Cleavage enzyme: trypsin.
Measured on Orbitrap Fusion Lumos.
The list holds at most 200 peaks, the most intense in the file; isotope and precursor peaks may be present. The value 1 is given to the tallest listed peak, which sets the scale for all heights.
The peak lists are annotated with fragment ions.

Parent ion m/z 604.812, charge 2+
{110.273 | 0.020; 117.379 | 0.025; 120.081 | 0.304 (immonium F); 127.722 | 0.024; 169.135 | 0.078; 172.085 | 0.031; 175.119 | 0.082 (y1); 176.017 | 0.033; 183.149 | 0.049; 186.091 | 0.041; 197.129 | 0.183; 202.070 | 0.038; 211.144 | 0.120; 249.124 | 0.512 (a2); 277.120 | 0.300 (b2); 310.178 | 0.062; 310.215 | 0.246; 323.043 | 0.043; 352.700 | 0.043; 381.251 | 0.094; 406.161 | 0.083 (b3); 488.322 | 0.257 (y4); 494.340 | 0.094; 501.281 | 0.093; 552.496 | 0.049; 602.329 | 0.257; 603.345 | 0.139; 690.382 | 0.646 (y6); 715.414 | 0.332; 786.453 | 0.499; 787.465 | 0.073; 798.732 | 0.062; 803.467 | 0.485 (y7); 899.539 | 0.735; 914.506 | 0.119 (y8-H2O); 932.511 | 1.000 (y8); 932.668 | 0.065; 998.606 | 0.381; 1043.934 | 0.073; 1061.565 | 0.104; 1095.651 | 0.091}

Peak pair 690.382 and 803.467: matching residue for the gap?
The residue mass of leucine or isoleucine (L/I) is 113.084, which matches the gap of 113.085.

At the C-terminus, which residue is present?
It is arginine (R).

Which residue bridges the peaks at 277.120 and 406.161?
It works out to 129.041, which fits glutamate (E) (residue mass 129.043).

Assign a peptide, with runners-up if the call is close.
FEELSDSLIR
Conf.: 0.99
Probably mixed in: IPVIAITGAPTR (2+), giving b2 211.144, b3 310.215, b5 494.340, y5 501.281, y6 602.329, y7 715.414, y8 786.453, y9 899.539, y10 998.606